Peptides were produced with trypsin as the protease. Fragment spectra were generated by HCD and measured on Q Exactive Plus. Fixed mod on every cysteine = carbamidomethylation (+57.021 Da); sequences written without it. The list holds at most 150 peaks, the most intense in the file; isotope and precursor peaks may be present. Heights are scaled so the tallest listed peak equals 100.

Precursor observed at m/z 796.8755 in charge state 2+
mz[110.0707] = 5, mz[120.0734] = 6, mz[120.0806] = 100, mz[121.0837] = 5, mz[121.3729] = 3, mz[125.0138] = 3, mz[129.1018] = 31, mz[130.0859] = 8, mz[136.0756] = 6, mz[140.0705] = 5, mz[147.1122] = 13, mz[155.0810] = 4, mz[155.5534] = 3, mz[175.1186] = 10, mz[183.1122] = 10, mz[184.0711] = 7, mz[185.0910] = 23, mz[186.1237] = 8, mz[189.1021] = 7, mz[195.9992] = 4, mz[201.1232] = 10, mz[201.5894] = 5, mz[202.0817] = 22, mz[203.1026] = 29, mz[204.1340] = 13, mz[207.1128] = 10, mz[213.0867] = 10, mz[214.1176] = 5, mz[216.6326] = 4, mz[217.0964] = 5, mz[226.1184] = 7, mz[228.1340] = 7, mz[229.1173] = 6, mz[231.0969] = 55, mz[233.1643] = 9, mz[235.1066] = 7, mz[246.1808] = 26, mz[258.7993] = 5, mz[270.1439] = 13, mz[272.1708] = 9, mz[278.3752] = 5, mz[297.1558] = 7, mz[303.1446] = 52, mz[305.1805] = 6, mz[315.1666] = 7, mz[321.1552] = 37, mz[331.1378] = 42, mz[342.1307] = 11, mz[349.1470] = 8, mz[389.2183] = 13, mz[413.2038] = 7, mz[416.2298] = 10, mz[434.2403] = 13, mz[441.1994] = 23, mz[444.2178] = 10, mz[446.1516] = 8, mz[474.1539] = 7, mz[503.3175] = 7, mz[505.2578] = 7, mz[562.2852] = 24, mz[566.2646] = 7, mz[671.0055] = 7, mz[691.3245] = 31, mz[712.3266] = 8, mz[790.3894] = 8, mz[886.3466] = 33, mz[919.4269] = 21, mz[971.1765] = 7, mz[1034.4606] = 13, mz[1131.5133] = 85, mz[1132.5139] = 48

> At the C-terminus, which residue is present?
K (lysine).

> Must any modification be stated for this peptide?
No modification to report.

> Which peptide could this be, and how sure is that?
GGSFLPDEVEGSGDVK [confident]

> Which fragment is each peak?
120.0806 → imm F
1131.5133 → y11
1132.5139 → y11 isotope
331.1378 → b4-H2O
321.1552 → a4
691.3245 → y7
129.1018 → y1-H2O
246.1808 → y2
562.2852 → y6
441.1994 → internal PDEV
185.0910 → internal PD-CO
202.0817 → b3
919.4269 → y9
1034.4606 → y10
147.1122 → y1
342.1307 → internal PDE
213.0867 → internal PD
201.1232 → internal EV-CO
207.1128 → internal SF-CO
444.2178 → b5-H2O
790.3894 → y8
349.1470 → b4
130.0859 → y1-NH3
505.2578 → y5
184.0711 → b3-H2O
566.2646 → y11²⁺
235.1066 → internal SF
229.1173 → internal EV
121.0837 → imm F isotope
217.0964 → internal SF-H2O

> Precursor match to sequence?
Theoretical m/z = 796.8756, thus error = -0.1 ppm.

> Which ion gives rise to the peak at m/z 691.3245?
That peak, m/z 691.3245, is y7: the last 7 residues (EGSGDVK), charge 1+.

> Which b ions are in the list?
b3 and b4.

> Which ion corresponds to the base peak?
The ion at m/z 120.0806 is imm F, corresponding to the immonium ion of phenylalanine.